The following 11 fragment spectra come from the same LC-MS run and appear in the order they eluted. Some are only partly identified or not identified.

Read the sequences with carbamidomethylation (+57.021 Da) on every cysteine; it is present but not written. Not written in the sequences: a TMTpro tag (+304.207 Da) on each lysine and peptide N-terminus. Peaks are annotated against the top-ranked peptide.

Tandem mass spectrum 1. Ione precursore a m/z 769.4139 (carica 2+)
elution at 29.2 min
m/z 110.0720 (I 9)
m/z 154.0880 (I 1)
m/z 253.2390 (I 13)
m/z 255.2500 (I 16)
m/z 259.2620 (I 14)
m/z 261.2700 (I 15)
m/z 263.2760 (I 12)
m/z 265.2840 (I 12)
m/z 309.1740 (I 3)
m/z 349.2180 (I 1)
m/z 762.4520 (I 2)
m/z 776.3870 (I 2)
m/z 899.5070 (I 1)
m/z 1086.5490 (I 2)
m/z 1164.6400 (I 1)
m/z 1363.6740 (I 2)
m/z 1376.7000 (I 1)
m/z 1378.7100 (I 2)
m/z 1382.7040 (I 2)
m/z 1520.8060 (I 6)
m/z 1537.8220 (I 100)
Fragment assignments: H immonium = 110.07; b5 = 762.45; y6 = 776.39; b6 = 899.51; y10 = 1086.55; b8 = 1164.64
Potential peptides:
1. FGGPVHHQAQR [high]
Modified residues: only the fixed ones

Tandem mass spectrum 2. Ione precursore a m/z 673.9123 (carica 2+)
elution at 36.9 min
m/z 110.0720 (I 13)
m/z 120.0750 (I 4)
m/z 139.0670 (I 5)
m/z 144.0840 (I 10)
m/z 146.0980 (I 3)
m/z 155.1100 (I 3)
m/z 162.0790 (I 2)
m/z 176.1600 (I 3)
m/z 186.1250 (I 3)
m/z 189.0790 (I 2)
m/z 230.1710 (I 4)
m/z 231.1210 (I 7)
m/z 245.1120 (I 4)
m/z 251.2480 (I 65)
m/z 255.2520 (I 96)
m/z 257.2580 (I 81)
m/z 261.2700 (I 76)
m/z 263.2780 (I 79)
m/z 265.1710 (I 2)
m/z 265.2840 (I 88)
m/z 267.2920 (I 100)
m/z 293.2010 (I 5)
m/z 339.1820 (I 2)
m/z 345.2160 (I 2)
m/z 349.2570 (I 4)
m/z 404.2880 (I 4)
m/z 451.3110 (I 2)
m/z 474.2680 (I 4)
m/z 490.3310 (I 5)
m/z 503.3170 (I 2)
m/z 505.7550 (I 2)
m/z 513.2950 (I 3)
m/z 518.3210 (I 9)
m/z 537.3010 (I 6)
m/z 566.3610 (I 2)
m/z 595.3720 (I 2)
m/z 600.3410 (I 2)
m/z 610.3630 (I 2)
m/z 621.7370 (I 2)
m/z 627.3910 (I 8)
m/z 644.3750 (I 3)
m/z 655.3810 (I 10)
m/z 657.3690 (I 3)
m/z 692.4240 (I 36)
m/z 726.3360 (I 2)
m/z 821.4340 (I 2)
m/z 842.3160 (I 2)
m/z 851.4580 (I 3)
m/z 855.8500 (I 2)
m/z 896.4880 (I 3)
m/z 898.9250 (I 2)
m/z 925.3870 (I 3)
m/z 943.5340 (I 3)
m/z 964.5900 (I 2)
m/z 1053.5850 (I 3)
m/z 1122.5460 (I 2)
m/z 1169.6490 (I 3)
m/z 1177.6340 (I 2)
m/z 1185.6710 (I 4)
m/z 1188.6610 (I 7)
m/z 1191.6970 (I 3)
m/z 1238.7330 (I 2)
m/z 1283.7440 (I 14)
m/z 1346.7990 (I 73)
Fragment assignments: H immonium = 110.07; b1 = 404.29; y1 = 451.31; a2 = 490.33; b2 = 518.32; y3 = 595.37; a3 = 627.39; b3 = 655.38; y4 = 692.42; b6 = 896.49; y6 = 943.53; prec = 1346.80
Potential peptides:
1. VNHPGSK [high]
Modified residues: only the fixed ones

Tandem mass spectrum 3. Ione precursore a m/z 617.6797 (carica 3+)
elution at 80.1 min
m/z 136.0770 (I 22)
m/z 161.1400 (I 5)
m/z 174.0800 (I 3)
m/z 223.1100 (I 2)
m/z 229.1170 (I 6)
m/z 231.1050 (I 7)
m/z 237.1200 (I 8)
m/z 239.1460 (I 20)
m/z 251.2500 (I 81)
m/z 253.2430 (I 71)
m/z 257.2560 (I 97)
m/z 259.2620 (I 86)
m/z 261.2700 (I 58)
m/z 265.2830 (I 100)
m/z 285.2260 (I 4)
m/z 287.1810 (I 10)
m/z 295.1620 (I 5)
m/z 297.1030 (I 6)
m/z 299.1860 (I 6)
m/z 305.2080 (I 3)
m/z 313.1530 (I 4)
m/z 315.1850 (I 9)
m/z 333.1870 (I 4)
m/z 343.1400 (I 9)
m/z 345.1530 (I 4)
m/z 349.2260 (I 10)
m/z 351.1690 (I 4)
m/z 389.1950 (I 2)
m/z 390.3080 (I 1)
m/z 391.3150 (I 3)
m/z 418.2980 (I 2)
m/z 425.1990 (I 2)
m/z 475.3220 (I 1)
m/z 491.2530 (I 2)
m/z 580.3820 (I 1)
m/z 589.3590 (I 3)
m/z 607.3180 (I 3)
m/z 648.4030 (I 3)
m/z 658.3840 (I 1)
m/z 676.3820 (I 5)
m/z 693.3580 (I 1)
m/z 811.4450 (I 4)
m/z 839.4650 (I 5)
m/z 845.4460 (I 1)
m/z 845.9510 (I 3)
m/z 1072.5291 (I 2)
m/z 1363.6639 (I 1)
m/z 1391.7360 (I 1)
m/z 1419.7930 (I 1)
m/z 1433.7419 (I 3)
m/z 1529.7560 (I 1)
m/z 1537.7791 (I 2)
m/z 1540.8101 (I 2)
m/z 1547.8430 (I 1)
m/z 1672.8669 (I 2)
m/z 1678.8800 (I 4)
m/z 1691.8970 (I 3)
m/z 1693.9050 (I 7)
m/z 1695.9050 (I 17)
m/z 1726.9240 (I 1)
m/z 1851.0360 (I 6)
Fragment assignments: Y immonium = 136.08; a1 = 390.31; b1 = 418.30; b2 = 475.32; b3 = 589.36; a4 = 648.40; b4-H2O = 658.38; b4 = 676.38; b5 = 839.47; y9 = 1433.74; b8 = 1547.84
Potential peptides:
1. IGNSYFKEER [high]
Modified residues: only the fixed ones

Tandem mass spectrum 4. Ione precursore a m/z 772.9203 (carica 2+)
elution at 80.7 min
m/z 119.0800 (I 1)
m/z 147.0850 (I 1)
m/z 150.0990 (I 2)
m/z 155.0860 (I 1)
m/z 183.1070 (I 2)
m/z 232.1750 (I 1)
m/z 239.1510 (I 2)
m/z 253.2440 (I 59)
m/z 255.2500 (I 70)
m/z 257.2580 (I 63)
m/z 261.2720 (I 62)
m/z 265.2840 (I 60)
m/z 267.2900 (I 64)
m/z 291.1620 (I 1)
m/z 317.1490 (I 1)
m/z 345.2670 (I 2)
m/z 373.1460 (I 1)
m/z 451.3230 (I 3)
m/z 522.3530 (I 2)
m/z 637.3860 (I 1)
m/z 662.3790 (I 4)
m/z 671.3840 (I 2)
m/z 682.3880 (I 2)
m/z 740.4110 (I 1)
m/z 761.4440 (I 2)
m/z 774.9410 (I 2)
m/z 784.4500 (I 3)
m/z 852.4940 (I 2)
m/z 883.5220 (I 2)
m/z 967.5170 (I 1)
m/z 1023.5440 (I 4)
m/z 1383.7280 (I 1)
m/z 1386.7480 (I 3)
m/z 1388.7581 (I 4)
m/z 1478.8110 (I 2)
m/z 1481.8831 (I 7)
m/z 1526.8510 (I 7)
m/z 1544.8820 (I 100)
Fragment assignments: y1 = 451.32; y2 = 522.35; y3 = 682.39; y5 = 852.49; y6 = 967.52
Potential peptides:
1. AAMDAVCAK [high]
Modified residues: only the fixed ones

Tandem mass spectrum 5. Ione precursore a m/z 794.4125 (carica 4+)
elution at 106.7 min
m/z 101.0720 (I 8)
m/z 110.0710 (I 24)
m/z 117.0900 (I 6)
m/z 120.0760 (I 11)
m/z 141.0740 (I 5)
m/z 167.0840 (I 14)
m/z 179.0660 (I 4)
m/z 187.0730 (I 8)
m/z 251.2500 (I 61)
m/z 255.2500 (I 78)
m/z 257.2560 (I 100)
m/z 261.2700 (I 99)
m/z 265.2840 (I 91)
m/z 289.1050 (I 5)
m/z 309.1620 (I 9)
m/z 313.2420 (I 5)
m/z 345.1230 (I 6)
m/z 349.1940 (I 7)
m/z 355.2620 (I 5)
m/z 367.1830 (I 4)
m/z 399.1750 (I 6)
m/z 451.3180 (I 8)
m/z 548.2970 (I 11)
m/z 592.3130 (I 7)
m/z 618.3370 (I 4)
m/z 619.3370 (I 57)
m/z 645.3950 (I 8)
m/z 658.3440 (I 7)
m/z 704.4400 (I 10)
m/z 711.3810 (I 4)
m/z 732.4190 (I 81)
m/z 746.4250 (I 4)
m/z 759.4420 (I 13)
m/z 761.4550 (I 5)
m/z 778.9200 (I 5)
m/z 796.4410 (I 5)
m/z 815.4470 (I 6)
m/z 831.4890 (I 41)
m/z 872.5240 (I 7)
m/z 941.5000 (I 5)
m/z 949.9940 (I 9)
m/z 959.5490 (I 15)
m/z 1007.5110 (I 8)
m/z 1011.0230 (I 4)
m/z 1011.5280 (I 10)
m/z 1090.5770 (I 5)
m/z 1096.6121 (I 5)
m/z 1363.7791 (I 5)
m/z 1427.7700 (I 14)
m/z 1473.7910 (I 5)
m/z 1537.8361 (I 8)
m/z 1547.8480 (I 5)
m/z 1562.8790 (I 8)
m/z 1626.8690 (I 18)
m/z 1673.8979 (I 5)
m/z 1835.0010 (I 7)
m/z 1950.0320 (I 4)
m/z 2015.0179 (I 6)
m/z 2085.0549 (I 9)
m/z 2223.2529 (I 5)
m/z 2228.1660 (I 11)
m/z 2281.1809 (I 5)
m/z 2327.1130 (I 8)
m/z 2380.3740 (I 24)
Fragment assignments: Q immonium = 101.07; H immonium = 110.07; y1 = 451.32; b2 = 548.30; b3 = 619.34; y3 = 645.40; b4 = 732.42; y4 = 759.44; b5 = 831.49; y5 = 872.52; y15²⁺ = 949.99; b6 = 959.55; y16²⁺ = 1007.51; b7 = 1090.58; y7 = 1096.61; y10-CH4SO = 1363.78; y10 = 1427.77; y11-H2O = 1537.84; y12-CH4SO = 1562.88; y12 = 1626.87; b17-CH4SO = 2015.02; y17 = 2085.05; y19-NH3 = 2327.11
Potential peptides:
1. ENALVQMADGSQAQLAM(+15.99)SHLNGHK [very high]
Modified residues: oxidation on M17

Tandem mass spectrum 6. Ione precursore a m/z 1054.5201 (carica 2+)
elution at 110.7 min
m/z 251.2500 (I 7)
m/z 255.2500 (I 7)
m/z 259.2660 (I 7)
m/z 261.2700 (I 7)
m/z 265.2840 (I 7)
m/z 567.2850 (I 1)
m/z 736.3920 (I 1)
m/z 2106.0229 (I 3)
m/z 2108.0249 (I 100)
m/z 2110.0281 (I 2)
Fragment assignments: y5 = 567.29; b4 = 736.39; prec = 2108.02
Potential peptides:
1. SWASPVYTETDGTFSR [low]

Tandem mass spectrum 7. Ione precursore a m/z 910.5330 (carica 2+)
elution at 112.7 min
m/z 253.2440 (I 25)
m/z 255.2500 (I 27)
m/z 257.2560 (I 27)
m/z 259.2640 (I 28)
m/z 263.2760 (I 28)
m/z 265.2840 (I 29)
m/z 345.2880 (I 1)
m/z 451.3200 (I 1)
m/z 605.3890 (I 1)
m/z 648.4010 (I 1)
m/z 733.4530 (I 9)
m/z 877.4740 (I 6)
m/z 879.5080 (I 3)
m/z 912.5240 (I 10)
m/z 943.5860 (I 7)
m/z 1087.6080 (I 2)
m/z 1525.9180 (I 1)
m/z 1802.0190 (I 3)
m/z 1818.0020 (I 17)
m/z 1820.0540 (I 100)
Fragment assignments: y1 = 451.32; b3 = 648.40; y4 = 733.45; b5 = 877.47; y6 = 943.59; b7 = 1087.61; prec = 1820.05
Potential peptides:
1. VMLNDPLPGQK [high]
Modified residues: only the fixed ones

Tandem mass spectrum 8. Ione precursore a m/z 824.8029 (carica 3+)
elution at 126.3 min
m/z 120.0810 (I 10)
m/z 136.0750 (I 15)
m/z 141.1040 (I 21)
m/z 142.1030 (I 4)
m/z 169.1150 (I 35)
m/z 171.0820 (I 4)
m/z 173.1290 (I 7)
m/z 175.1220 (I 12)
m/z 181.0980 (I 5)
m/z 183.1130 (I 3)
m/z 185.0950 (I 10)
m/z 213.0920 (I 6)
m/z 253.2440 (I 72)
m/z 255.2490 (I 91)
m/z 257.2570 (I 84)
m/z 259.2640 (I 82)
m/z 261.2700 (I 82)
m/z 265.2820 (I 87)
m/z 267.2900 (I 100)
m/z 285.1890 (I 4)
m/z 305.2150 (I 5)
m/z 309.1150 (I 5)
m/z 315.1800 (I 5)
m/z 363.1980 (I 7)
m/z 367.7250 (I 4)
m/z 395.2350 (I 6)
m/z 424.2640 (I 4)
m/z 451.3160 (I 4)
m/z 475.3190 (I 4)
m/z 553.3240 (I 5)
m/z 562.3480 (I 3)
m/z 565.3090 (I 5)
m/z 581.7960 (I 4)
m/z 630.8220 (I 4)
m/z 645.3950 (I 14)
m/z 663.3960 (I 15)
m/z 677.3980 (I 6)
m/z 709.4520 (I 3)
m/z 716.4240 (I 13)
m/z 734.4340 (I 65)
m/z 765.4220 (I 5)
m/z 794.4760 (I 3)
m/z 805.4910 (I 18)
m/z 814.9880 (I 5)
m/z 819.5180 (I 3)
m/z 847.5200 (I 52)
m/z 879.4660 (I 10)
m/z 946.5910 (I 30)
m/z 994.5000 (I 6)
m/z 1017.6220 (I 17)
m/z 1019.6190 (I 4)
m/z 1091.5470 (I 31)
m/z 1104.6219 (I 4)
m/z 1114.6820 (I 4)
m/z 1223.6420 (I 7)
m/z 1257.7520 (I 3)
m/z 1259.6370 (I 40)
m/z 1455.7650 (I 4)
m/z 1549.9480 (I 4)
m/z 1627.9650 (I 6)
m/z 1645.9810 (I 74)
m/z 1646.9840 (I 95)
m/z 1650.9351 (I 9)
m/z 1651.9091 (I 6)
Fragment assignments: Y immonium = 136.08; y1 = 175.12; whole tag = 305.22; b2 = 475.32; b3 = 562.35; y4 = 565.31; y10²⁺ = 581.80; b4-H2O = 645.40; b4 = 663.40; b5-H2O = 716.42; b5 = 734.43; y6 = 765.42; b6 = 847.52; y7 = 879.47; b7 = 946.59; y8 = 994.50; b8 = 1017.62; y9 = 1091.55; b9 = 1114.68; y11 = 1259.64; y13 = 1455.77
Potential peptides:
1. AVSTALVAPVPAPDNTVYQVR [high]
Modified residues: only the fixed ones

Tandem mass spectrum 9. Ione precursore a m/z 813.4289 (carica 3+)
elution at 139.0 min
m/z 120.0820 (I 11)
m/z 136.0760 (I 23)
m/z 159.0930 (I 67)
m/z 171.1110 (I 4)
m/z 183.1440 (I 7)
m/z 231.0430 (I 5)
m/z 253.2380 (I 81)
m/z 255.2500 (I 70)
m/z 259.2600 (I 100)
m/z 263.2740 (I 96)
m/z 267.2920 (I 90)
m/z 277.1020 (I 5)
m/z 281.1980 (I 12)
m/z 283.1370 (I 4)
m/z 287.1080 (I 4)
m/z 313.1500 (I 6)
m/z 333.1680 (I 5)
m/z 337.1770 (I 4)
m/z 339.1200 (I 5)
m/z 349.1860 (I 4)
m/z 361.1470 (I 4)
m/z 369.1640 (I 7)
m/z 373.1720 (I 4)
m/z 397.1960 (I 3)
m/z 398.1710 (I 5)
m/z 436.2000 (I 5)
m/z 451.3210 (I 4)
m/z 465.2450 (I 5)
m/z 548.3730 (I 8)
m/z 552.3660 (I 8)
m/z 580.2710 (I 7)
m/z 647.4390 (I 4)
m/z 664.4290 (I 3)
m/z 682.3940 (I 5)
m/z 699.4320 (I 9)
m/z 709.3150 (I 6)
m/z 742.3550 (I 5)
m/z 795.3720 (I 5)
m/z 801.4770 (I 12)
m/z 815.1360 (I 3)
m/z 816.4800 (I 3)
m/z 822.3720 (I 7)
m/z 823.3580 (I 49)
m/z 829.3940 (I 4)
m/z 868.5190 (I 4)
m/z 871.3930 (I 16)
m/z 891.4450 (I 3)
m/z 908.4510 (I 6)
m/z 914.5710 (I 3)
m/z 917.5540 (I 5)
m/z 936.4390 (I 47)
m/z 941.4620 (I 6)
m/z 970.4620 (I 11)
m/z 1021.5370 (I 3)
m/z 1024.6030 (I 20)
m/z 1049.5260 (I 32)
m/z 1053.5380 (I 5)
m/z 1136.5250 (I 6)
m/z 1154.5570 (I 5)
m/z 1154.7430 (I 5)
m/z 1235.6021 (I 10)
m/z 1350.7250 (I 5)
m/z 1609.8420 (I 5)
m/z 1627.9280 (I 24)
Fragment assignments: F immonium = 120.08; Y immonium = 136.08; y1 = 451.32; y2 = 552.37; y3 = 699.43; b3 = 742.36; b4 = 871.39; b5 = 970.46; y6 = 1024.60; b7-H2O = 1154.56; y9-NH3 = 1350.73
Potential peptides:
1. YCNEVTTEIPLDFTK [high]
Modified residues: only the fixed ones

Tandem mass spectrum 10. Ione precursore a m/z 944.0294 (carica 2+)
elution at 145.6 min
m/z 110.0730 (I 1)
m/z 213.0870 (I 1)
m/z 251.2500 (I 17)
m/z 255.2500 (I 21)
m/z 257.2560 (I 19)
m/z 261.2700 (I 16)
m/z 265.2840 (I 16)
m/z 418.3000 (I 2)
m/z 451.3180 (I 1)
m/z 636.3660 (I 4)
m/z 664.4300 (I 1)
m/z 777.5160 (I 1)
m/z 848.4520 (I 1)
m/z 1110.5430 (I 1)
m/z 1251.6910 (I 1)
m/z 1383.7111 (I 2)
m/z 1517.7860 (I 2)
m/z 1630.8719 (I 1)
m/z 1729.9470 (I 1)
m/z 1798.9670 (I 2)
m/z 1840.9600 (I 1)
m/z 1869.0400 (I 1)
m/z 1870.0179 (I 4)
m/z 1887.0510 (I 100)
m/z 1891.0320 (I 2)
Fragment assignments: b1 = 418.30; y1 = 451.32; b3 = 636.37; y3 = 664.43; y4 = 777.52; b5 = 848.45; b7 = 1110.54; y8 = 1251.69; prec = 1887.05
Potential peptides:
1. ISMPDFDLNVK [high]
Modified residues: only the fixed ones

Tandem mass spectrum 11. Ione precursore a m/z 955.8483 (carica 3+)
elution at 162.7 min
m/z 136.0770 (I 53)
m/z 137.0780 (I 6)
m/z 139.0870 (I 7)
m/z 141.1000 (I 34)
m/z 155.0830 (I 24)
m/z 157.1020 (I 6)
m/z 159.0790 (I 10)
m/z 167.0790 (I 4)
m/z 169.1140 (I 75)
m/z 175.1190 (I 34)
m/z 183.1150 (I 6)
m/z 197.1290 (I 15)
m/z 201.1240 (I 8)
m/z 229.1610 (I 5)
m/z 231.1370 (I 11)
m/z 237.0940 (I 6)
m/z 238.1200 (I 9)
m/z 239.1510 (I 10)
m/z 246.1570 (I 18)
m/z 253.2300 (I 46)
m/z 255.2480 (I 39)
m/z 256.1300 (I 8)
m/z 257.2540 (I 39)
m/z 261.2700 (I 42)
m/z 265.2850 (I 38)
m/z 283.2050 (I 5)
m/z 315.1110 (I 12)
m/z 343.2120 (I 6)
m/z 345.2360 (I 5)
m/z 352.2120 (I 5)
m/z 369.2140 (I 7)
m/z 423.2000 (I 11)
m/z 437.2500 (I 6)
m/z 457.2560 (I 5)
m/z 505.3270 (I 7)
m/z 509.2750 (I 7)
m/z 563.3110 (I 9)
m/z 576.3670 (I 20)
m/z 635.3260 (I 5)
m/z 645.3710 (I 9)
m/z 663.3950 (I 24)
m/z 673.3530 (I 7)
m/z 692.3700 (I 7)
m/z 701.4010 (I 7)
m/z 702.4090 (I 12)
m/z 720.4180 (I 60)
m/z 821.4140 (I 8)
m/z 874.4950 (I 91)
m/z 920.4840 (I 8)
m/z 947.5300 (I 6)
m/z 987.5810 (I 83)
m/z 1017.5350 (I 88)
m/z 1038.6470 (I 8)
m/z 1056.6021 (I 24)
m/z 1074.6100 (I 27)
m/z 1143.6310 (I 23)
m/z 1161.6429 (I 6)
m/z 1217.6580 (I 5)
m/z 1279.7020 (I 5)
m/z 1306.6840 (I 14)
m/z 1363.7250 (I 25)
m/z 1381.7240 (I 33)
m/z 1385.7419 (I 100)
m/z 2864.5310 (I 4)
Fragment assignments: Y immonium = 136.08; int(GP) = 155.08; y1 = 175.12; int(VP) = 197.13; int(LS) = 201.12; int(PAS-H2O) = 238.12; y2 = 246.16; int(PAS) = 256.13; int(PASL) = 369.21; b2 = 505.33; y9²⁺ = 509.28; b3 = 576.37; b4 = 663.40; y6 = 692.37; b5-H2O = 702.41; b5 = 720.42; y7 = 821.41; b7 = 874.50; y8 = 920.48; b8 = 987.58; y9 = 1017.54; b9-H2O = 1056.60; b9 = 1074.61; b10-H2O = 1143.63; b10 = 1161.64; y11 = 1217.66; b11-H2O = 1306.68; b12-H2O = 1363.73; b12 = 1381.72; y13 = 1385.74
Potential peptides:
1. VTASGPGLSSYGVPASLPVEFAIDAR [very high]
Modified residues: only the fixed ones

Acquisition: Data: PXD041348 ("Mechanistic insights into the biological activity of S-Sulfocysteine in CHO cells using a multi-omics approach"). Species: Cricetulus griseus. Experimental condition: run type: fraction series; strain: CHO-K1 GS; material: cells; extract: tryptic peptides, high pH reversed-phase fraction; fraction: fraction 3. The proteins had been digested by trypsin. Spectra from timsTOF Pro.